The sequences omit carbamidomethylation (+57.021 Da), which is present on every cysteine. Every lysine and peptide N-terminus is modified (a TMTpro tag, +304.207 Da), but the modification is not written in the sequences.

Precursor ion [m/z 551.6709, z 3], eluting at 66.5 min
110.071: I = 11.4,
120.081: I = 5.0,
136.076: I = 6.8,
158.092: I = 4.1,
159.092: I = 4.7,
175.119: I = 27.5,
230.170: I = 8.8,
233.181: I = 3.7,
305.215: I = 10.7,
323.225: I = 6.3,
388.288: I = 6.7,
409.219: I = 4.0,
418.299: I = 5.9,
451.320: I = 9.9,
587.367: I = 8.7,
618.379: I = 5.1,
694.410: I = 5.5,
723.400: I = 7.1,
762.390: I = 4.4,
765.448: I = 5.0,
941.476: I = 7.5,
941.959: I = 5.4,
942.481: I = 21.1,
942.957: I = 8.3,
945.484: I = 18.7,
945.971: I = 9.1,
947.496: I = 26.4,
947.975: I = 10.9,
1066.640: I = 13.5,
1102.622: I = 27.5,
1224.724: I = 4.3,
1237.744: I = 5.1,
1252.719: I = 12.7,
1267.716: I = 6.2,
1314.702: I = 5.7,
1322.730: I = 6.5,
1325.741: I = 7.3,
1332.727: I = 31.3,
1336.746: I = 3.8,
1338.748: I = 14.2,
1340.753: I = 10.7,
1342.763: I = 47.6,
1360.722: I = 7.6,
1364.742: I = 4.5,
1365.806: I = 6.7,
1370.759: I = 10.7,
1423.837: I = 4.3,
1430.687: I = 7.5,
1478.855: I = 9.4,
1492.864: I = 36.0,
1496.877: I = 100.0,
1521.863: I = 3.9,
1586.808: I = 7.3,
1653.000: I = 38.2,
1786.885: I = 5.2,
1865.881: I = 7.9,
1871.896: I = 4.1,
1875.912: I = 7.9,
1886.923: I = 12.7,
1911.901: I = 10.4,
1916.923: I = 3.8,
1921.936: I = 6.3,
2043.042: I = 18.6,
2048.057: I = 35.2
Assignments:
175.12: y1
587.37: y4
1066.64: b4
1252.72: b5
1365.81: b6
158.09: y1-17
1224.72: a5
1653.00: precursor
159.09: W immonium
305.22: cleaved tag
Peptide: EKAEWLLR (prob. 0.90)
Modifications: only the fixed ones
Mass error: +0.1 ppm
Share of listed intensity explained: 16%
Backbone bonds with an ion: 4 of 7
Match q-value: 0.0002
Source protein: Serine/threonine-protein kinase TAO2 (Taok2, Q9JLS3)
Taxon: Rattus norvegicus
Order not shown by the fragments: E1-E4

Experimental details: Origin (species): Rattus norvegicus. Recorded for this sample: material: hippocampus; time: young adult (8 weeks old at start); tmt mix: ethanol gavage and water gavage rats; fraction: 9. The digesting enzyme was trypsin. Acquisition instrument: Q Exactive HF.